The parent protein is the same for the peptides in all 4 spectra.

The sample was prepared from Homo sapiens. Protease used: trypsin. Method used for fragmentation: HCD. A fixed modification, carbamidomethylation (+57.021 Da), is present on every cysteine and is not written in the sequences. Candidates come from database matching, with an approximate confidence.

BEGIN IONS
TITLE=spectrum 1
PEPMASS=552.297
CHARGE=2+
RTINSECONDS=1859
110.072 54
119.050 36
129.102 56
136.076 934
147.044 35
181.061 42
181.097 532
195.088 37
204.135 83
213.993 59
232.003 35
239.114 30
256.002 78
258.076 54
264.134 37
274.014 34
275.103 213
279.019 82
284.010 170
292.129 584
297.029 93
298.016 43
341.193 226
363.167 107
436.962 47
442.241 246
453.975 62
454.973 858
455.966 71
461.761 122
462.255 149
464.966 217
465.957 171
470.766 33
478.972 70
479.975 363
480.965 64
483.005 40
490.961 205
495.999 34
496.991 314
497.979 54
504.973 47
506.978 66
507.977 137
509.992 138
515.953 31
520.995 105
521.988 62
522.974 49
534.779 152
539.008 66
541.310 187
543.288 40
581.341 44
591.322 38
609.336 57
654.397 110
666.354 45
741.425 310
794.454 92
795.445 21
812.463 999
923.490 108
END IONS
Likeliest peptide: YQASLVTHGK (prob. 99%)
Matched peaks: [(812.463, "y8"), (136.076, "immonium Y"), (292.129, "b2"), (741.425, "y7"), (442.241, "y4"), (341.193, "y3"), (275.103, "b2-NH3"), (541.310, "y5"), (462.255, "y9-NH3++"), (461.761, "y9-H2O++"), (654.397, "y6"), (923.490, "y9-NH3"), (363.167, "b3"), (794.454, "y8-H2O"), (204.135, "y2"), (129.102, "y1-H2O"), (110.072, "immonium H"), (543.288, "precursor-H2O++"), (264.134, "a2"), (195.088, "internal HG"), (470.766, "y9++"), (239.114, "internal TH"), (795.445, "y8-NH3")]

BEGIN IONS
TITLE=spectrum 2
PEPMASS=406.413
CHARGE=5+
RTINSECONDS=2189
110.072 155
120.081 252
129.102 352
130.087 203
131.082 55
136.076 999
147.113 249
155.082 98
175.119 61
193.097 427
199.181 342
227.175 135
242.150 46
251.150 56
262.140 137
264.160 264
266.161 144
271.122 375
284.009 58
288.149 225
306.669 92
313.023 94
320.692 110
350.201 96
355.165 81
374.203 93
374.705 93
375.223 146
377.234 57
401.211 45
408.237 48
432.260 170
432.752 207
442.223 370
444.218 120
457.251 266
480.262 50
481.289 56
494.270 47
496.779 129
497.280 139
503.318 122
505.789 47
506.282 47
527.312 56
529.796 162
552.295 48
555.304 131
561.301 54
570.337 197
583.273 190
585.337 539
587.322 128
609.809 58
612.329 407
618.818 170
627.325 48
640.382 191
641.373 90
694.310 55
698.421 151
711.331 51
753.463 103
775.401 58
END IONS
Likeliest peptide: MRPGLGYNEEQIHKLDK (prob. 99%)
Matched peaks: [(136.076, "immonium Y"), (612.329, "b6"), (271.122, "b2-NH3"), (442.223, "b4"), (129.102, "y1-H2O"), (147.113, "y1"), (288.149, "b2"), (432.752, "y7-NH3++"), (130.087, "y1-NH3"), (640.382, "y5"), (432.260, "y7-H2O++"), (618.818, "y10-NH3++"), (110.072, "immonium H"), (375.223, "y3"), (266.161, "internal HK"), (497.280, "y8-H2O++ isotope"), (262.140, "y2"), (555.304, "b5"), (496.779, "y8-H2O++"), (503.318, "y4"), (320.692, "y5++"), (753.463, "y6"), (155.082, "internal PG"), (306.669, "b6++"), (377.234, "y6++"), (527.312, "a5"), (251.150, "internal IH"), (561.301, "y9-H2O++"), (627.325, "y10++"), (505.789, "y8++"), (494.270, "internal HKLD"), (242.150, "internal QI")]

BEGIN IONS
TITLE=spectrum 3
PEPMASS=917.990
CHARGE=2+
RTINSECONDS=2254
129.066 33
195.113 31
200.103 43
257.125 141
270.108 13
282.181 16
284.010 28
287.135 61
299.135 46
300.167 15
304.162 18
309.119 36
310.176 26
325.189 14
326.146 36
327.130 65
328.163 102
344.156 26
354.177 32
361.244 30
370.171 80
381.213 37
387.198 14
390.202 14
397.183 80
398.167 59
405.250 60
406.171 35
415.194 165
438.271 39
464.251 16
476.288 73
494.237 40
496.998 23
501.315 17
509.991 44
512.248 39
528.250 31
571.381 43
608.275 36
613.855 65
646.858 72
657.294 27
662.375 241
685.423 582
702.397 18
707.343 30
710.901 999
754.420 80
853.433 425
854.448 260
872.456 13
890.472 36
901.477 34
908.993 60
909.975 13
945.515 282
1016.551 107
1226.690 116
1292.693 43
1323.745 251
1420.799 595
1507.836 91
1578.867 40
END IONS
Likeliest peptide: GAQASPPPIAPYPSPTRK (prob. 99%)
Matched peaks: [(710.901, "y13++"), (1420.799, "y13"), (945.515, "y8"), (1323.745, "y12"), (662.375, "y12++"), (415.194, "b5"), (257.125, "b3"), (1226.690, "y11"), (1016.551, "y9"), (328.163, "b4"), (1507.836, "y14"), (397.183, "b5-H2O"), (754.420, "y14++"), (476.288, "internal PPPIA"), (613.855, "y11++"), (287.135, "internal QAS"), (405.250, "internal PPPI"), (908.993, "precursor-H2O++"), (398.167, "b5-NH3"), (200.103, "internal AQ"), (494.237, "b6-H2O"), (1578.867, "y15"), (512.248, "b6"), (890.472, "b10"), (129.066, "b2"), (195.113, "internal PP"), (501.315, "y4"), (282.181, "internal PIA"), (300.167, "a4"), (387.198, "a5"), (872.456, "b10-H2O")]

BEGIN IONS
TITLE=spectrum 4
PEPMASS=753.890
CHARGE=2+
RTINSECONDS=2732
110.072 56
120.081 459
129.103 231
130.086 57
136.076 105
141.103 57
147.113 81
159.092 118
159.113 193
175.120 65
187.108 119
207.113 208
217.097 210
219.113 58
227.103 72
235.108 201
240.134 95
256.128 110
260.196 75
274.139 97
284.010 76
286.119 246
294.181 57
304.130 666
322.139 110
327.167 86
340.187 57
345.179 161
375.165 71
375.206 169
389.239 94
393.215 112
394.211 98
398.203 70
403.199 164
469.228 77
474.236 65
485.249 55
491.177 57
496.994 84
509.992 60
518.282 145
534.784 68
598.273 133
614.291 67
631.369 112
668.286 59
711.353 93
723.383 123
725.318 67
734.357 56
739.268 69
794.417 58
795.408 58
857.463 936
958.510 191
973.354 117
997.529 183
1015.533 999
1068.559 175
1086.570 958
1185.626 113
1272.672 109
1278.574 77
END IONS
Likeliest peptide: FSSVAGTPEIQ[Deamidated]ELK (prob. 99%)
Matched peaks: [(1015.533, "y9"), (1086.570, "y10"), (857.463, "y7"), (304.130, "b3-H2O"), (120.081, "immonium F"), (129.103, "y1-H2O"), (217.097, "b2-H2O"), (207.113, "a2"), (235.108, "b2"), (159.113, "internal SV-CO"), (958.510, "y8"), (997.529, "y9-H2O"), (1068.559, "y10-H2O"), (403.199, "b4-H2O"), (345.179, "internal SSVA"), (518.282, "y4"), (598.273, "internal PEIQ[Deamidated]E"), (187.108, "internal SV"), (1185.626, "y11"), (631.369, "y5"), (256.128, "internal GTP"), (322.139, "b3"), (1272.672, "y12"), (274.139, "internal SSV"), (389.239, "y3"), (711.353, "internal PEIQ[Deamidated]EL"), (327.167, "internal AGTP"), (147.113, "y1"), (469.228, "internal PEIQ[Deamidated]"), (260.196, "y2"), (227.103, "internal PE"), (534.784, "y10-H2O++"), (474.236, "b5-H2O"), (340.187, "internal PEI"), (130.086, "y1-NH3")]

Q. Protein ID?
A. Inhibitor of nuclear factor kappa-B kinase subunit epsilon (IKBKE, Q14164).

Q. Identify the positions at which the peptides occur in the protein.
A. FSSVAGTPEIQELK (477-490), MRPGLGYNEEQIHKLDK (562-578), YQASLVTHGK (600-609), GAQASPPPIAPYPSPTRK (660-677).

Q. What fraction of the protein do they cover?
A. Coverage = 59/716 residues = 8%.